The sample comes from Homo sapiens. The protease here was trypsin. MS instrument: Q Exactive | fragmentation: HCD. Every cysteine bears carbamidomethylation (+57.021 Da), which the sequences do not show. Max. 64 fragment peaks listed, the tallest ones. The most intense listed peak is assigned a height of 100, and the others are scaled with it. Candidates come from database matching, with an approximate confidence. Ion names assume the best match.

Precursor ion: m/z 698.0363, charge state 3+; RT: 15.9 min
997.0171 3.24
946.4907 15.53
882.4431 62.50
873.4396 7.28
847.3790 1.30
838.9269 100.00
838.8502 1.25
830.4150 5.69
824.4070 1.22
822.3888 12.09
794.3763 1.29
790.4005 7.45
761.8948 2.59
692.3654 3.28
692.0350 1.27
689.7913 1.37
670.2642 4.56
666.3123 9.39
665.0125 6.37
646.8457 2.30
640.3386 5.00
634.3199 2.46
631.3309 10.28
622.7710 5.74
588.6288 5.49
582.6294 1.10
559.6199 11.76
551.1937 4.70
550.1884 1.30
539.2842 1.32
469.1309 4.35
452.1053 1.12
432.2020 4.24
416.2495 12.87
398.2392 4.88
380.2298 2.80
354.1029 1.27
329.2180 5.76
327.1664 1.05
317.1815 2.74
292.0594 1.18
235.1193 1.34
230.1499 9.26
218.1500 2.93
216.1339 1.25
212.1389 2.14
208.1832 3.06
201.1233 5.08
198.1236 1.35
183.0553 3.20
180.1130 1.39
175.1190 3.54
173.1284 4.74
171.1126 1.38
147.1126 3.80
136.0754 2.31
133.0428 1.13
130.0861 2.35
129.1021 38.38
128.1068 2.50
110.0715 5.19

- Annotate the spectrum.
  m/z 838.93: y16++
m/z 882.44: y17++
m/z 946.49: y18++
m/z 416.25: b4
m/z 631.33: y18+++
m/z 230.15: TK internal
m/z 790.40: y15++
m/z 873.44: y17-H2O++
m/z 665.01: y19+++
m/z 329.22: b3
m/z 830.42: y16-NH3++
m/z 588.63: y17+++
m/z 201.12: b2
m/z 398.24: b4-H2O
m/z 173.13: a2
m/z 175.12: y1
m/z 692.37: precursor-NH3+++
m/z 997.02: y19++
m/z 317.18: TKS internal
m/z 761.89: y14++
m/z 136.08: imm. Y
m/z 646.85: y12++
m/z 212.14: TK-H2O internal
m/z 198.12: KS-H2O internal
m/z 539.28: y10++
m/z 692.04: precursor-H2O+++
m/z 216.13: KS internal
m/z 824.41: y8

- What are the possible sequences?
  VTKSPGETSKPRPFAGGGYR - firm, 99%